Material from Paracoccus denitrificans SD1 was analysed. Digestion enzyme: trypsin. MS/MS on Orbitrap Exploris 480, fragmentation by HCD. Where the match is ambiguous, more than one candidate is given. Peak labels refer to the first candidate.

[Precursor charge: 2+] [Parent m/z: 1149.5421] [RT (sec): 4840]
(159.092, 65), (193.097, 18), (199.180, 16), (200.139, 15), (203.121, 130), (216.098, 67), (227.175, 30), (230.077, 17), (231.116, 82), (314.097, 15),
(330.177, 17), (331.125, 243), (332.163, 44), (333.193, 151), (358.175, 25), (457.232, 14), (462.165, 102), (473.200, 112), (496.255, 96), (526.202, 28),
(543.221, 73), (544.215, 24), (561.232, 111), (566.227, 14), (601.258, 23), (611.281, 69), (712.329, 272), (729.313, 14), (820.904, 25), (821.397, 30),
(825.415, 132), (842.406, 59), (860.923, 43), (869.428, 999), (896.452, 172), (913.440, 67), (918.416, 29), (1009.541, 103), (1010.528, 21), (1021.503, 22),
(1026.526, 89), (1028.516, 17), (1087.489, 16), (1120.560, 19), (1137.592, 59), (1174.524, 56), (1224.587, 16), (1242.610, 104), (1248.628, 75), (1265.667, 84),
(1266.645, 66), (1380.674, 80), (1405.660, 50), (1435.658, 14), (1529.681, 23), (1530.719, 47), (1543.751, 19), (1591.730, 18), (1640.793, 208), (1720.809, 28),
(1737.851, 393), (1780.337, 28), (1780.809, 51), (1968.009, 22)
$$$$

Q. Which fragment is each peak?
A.
333.193 y2 +WK
496.255 y3 +Y
611.281 y4 +D
712.329 y5 +T
825.415 y6 +I
896.452 y7 +A
1009.541 y8 +L
1137.592 y9 +Q
1265.667 y10 +Q
1380.674 y11 +D
1543.751 y12 +Y
1640.793 y13 +P
820.904 y13 2+
1737.851 y14 +P
869.428 y14 2+
231.116 b2 +VM
332.163 b3 +T
561.232 b5 +ND
1120.560 y9-NH3
1248.628 y10-NH3
1720.809 y14-NH3
860.923 y14-NH3 2+
543.221 b5-H2O
203.121 a2
216.098 internal-TN
230.077 internal-ND
331.125 internal-TND
358.175 internal-PPY
462.165 internal-MTND
473.200 internal-DPPY
566.227 internal-TDYW
601.258 internal-PPYDQ
159.092 imm W

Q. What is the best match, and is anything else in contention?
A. VMTNDPPYDQQLAITDYWK
Reliability: 99%